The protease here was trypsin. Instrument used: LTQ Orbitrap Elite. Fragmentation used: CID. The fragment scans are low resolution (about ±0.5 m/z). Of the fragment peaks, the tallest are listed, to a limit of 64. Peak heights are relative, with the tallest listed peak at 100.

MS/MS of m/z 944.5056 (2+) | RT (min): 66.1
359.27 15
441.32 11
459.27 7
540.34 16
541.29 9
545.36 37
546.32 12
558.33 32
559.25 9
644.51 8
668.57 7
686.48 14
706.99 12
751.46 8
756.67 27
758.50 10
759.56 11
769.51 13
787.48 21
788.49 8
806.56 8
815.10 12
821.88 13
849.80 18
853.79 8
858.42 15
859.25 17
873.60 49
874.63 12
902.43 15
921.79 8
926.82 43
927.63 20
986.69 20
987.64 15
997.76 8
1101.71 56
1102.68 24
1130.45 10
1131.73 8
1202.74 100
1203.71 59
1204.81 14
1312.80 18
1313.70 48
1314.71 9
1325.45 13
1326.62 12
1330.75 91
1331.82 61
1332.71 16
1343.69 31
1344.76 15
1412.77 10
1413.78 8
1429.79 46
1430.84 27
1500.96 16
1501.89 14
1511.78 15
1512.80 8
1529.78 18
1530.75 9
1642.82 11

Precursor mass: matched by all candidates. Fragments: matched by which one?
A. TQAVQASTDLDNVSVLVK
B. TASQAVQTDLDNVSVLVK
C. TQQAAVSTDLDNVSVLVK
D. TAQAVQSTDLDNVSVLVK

TASQAVQTDLDNVSVLVK (B). Matched ions (b and y): 16 for A, 22 for B, 17 for C and 17 for D.

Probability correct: 99%
Peak labels: 359.27 y3, 545.36 y5, 644.51 y6, 758.50 y7, 873.60 y8, 986.69 y9, 1101.71 y10, 1202.74 y11, 1330.75 y12, 1429.79 y13, 1500.96 y14, 815.10 y15++, 459.27 b5, 558.33 b6, 686.48 b7, 787.48 b8, 902.43 b9, 1343.69 b13, 1529.78 b15, 1642.82 b16, 1312.80 y12-H2O, 441.32 b5-H2O, 540.34 b6-H2O, 668.57 b7-H2O, 769.51 b8-H2O, 1412.77 b14-H2O, 1511.78 b15-H2O, 759.56 a8, 546.32 y5 iso1, 559.25 b6 iso1, 788.49 b8 iso1, 874.63 y8 iso1, 987.64 y9 iso1, 1102.68 y10 iso1, 1203.71 y11 iso1, 1331.82 y12 iso1, 1344.76 b13 iso1, 1413.78 b14-H2O iso1, 1501.89 y14 iso1, 1530.75 b15 iso1